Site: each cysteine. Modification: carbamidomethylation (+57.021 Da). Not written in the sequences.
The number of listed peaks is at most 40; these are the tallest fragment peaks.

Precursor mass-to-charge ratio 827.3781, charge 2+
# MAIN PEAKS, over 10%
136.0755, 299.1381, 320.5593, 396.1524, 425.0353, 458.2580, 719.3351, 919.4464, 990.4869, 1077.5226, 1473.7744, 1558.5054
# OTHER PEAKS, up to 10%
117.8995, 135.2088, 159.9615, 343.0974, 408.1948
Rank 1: YSYYSATVTCPDVK
Reliability: fairly confident, 90%
Lower-ranked matches: nothing close
Theoretical neutral mass: 1652.7392 Da | Bond coverage: 5 of 13 | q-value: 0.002 | From protein: EGF-like domain-containing protein (GSPATT00008532001, A0CMN6) | Protein positions: 485-498 | Species: Paramecium tetraurelia | Neutral mass: 1652.742 Da
Labelled peaks:
458.2580 → y4
719.3351 → y6
919.4464 → y8
990.4869 → y9
1077.5226 → y10
396.1524 → b3-H2O
136.0755 → Imm-Y

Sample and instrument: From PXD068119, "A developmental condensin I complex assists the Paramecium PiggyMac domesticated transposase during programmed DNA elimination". Taxonomy: Paramecium tetraurelia. Digestion of the proteins employed trypsin. Mass spectrometer used: timsTOF Pro 2.